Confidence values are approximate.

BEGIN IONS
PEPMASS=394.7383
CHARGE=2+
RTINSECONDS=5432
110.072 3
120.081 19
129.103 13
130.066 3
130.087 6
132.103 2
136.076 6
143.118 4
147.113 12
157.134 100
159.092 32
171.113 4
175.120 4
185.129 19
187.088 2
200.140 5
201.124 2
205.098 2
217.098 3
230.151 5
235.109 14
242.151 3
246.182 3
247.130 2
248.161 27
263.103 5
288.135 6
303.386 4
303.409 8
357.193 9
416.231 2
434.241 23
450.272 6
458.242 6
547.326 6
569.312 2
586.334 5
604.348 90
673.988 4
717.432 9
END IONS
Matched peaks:
* 147.11 = y1
* 248.16 = y2
* 434.24 = y3
* 547.33 = y4
* 604.35 = y5
* 717.43 = y6
* 185.13 = b2
* 242.15 = b3
* 129.10 = y1-H2O
* 130.09 = y1-NH3
* 230.15 = y2-H2O
* 416.23 = y3-H2O
* 586.33 = y5-H2O
* 157.13 = a2
* 143.12 = internal LG-CO
* 171.11 = internal LG
* 288.14 = internal WT
* 357.19 = internal GLW
* 458.24 = internal GLWT
* 159.09 = imm. W
Leading candidate: ALGLWTK
Confidence: firm
Calculated mass: 787.4592 Da
Matched intensity: 79%
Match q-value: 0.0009
From protein: Leucine-rich PPR motif-containing protein, mitochondrial (bsf, Q9VJ86)
Residues: 977-983
Observed mass: 787.462 Da

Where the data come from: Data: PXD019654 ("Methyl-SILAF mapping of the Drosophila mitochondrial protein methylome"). The sample originates from Drosophila melanogaster. The digestion used trypsin. Fragmented by HCD.